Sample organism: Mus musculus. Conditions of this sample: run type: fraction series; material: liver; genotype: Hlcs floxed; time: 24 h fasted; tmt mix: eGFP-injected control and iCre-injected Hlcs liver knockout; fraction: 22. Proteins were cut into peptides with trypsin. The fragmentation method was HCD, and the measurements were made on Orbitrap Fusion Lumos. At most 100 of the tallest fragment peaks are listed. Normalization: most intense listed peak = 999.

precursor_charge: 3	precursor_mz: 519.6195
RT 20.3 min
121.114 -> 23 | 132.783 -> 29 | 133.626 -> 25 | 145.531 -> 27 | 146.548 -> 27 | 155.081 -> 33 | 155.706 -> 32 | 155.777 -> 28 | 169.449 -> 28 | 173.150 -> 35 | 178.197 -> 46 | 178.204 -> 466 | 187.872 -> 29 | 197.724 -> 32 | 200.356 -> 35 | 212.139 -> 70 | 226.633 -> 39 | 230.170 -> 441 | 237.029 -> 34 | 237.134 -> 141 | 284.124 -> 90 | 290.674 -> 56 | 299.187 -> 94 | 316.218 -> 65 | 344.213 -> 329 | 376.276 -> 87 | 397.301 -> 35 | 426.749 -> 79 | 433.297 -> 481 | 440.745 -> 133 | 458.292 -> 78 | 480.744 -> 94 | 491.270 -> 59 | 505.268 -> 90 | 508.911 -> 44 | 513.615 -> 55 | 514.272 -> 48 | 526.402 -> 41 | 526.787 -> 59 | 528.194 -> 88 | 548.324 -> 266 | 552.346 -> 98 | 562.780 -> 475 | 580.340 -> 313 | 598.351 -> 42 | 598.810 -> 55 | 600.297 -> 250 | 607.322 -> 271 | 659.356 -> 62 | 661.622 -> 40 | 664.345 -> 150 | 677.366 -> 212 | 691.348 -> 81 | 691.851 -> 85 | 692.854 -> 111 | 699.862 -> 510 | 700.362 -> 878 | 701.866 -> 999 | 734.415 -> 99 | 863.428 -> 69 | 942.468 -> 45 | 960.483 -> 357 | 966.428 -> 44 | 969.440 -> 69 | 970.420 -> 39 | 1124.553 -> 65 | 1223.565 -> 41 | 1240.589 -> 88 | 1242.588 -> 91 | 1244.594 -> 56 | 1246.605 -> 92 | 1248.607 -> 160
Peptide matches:
1. [TMT6plex]-NPRPGEEDGK[TMT6plex] (prob. 99%)
PTMs: a TMT 6/10/11-plex tag on the N-terminus and a TMT 6/10/11-plex tag on K10
Formula: C60[13C]8H111N17[15N]2O22
Error: +0.4 ppm
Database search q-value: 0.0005
Protein match: Guanylate kinase (Guk1, Q64520)
Location: 42-51
Peaks accounted for: 376.28 is y1 +K[TMT6plex]; 433.30 is y2 +G; 548.32 is y3 +D; 677.37 is y4 +E; 863.43 is y6 +GE; 960.48 is y7 +P; 480.74 is y7^2; 607.32 is y9^2 +PR; 344.21 is b1 +[TMT6plex]-N; 299.19 is b3^2 +PR; 440.75 is b6^2 +PGE; 505.27 is b7^2 +E; 1124.55 is b8 +D; 562.78 is b8^2; 659.36 is y4-18; 942.47 is y7-18; 598.81 is y9-17^2; 580.34 is b3-17; 290.67 is b3-17^2; 734.42 is b5-17; 316.22 is a1; 513.62 is prec-18^3; 284.12 is internal PGE; 528.19 is internal PGEED; 230.17 is cleaved tag